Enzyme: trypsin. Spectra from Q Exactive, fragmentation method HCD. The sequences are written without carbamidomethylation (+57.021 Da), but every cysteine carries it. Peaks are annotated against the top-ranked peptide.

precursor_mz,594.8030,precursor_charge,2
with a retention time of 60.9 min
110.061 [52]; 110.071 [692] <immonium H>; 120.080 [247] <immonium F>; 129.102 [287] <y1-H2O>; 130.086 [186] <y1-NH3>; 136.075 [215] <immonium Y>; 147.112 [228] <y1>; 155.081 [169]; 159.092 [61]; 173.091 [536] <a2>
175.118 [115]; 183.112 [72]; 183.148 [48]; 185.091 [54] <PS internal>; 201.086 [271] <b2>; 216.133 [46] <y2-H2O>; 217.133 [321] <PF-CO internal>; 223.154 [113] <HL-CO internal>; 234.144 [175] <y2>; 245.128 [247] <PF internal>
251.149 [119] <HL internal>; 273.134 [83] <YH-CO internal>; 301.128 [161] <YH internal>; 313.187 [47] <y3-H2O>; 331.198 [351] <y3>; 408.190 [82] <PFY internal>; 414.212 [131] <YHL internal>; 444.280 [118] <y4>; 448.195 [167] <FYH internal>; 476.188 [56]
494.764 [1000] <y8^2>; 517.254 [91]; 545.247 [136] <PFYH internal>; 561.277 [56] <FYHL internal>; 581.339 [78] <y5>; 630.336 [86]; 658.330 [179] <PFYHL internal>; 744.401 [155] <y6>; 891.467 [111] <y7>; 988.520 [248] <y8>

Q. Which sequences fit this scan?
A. AEPFYHLPSK
P(correct): 0.99
Not ruled out: n/a

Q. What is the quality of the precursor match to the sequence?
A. The theoretical value, m/z 594.8060, yields a relative error of -5.1 ppm.

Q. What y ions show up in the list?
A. y1, y2, y3, y4, y5, y6, y7 and y8.

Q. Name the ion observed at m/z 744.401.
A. Identity of m/z 744.401: y6 - the last 6 residues (YHLPSK), charge 1+.